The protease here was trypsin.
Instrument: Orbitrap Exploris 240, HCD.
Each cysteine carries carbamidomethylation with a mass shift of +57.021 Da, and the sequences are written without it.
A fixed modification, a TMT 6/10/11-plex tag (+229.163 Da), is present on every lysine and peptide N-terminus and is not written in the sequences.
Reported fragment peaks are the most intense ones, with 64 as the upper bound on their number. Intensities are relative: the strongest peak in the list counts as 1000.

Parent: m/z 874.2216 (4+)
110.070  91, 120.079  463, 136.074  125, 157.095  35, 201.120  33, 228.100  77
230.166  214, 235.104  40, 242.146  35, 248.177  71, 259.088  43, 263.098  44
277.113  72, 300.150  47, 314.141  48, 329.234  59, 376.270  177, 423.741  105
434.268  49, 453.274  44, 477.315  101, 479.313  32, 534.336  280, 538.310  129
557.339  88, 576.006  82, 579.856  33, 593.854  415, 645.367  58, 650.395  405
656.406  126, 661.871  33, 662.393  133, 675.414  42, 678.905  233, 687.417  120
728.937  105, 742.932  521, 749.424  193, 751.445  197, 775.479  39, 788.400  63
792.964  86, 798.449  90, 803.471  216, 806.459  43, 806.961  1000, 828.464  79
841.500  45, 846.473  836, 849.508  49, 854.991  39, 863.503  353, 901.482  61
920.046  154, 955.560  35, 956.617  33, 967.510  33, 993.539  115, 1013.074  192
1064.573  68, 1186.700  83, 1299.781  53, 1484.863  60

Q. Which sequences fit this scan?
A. VKAAQTELGQQILADFEEAFPSQGTK (prob. 0.99)

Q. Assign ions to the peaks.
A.
806.961  b11^2
846.473  y6
742.932  b10^2
120.079  imm F
593.854  b7^2
650.395  b8^2
863.503  b12^2
534.336  y3
678.905  b9^2
230.166  whole tag
749.424  y5
1013.074  b15^2
376.270  y1
920.046  b13^2
662.393  y4
993.539  y7
423.741  y6^2
477.315  y2
798.449  b11-NH3^2
1186.700  b7
828.464  y6-H2O
277.113  FE internal
1064.573  y8
1484.863  b10
329.234  b1
645.367  y4-NH3
1299.781  b8
314.141  GQQ internal
300.150  ELG internal
263.098  DF internal
259.088  EE internal
235.104  DF-CO internal
854.991  b12-NH3^2
955.560  b14^2
242.146  QI internal
956.617  b5

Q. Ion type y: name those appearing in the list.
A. y1, y2, y3, y4, y5, y6, y7 and y8.

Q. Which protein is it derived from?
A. Vacuolar protein sorting-associated protein 53 homolog (Vps53, Q8CCB4), residues 204 to 229.

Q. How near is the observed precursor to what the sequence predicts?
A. That is an error of -14.3 ppm, since the calculated m/z is 874.2341.